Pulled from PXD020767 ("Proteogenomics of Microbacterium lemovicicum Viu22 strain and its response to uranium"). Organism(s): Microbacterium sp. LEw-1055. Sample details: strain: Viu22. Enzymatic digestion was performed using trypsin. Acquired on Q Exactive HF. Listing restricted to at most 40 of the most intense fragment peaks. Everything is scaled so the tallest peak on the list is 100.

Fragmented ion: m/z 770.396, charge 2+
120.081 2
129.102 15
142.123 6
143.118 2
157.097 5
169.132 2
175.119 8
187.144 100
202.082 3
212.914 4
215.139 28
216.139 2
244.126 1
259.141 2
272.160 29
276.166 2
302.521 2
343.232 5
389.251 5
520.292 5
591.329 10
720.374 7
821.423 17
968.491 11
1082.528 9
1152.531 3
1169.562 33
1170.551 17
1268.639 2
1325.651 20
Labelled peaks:
| m/z | ion |
|---|---|
| 175.119 | y1 |
| 276.166 | y2 |
| 389.251 | y3 |
| 520.292 | y4 |
| 591.329 | y5 |
| 720.374 | y6 |
| 821.423 | y7 |
| 968.491 | y8 |
| 1082.528 | y9 |
| 1169.562 | y10 |
| 1268.639 | y11 |
| 1325.651 | y12 |
| 215.139 | b2 |
| 272.160 | b3 |
| 259.141 | y2-NH3 |
| 1152.531 | y10-NH3 |
| 187.144 | a2 |
| 129.102 | int. GV-CO |
| 157.097 | int. GV |
| 202.082 | int. SN |
| 120.081 | F immonium |
Peptide matches:
#1 TIGVSNFTEAMLTR (99%)
Formula: C66H110N18O22S | Share of listed intensity explained: 89% | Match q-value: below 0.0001 | Order taken from the database: T1-I2